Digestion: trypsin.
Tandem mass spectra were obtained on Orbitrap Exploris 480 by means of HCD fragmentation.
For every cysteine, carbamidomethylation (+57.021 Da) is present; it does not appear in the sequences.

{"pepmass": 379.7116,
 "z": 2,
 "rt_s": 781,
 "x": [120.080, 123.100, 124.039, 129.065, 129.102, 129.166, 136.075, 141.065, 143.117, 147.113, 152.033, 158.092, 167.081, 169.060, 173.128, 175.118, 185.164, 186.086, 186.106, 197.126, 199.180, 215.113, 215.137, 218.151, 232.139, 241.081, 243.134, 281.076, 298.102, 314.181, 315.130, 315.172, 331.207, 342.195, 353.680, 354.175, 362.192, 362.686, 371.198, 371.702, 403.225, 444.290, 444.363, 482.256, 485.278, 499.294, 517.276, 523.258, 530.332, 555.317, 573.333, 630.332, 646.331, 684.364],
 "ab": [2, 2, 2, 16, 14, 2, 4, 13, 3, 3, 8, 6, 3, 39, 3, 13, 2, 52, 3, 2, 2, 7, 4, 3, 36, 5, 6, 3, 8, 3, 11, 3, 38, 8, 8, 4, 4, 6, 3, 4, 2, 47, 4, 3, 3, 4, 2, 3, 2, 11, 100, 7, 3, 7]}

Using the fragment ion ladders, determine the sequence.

Since the precursor at m/z 379.7116 has charge 2+, its neutral mass is 757.409 Da.

From the C-terminus, the y series, with water plus one proton (19.018) as its origin:
y1 175.118: +156.100 = R
y2 232.139: +57.021 = G
y3 331.207: +99.068 = V
y4 444.290: +113.083 = L/I
y5 573.333: +129.043 = E
From the last y ion up to MH+: 185.08 = tentatively A + N, or G + Q, order unknown

Take a proton (1.007) as the start and read the b series from the N-terminus:
b2 186.086: +185.079 = tentatively A + N, or G + Q, order unknown
b3 315.130: +129.044 = E

Combined: <185.079>ELVGR. These steps give only the mass of each gap. Leu and Ile weigh the same, so both are written L.

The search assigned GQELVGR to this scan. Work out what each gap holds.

- GQ: calculated 185.080, observed 185.079
Its calculated mass is 757.408 Da, and the precursor gives 757.409.

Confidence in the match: high, 99%
Ion assignments: 158.092 (a2), 169.060 (b2-NH3), 175.118 (y1), 186.086 (b2), 215.113 (y2-NH3), 215.137 (int. EL-CO), 232.139 (y2), 243.134 (int. EL), 298.102 (b3-NH3), 314.181 (y3-NH3), 315.130 (b3), 331.207 (y3), 342.195 (y6-H2O^2), 371.198 (precursor-NH3^2), 444.290 (y4), 555.317 (y5-H2O), 573.333 (y5), 684.364 (y6-NH3)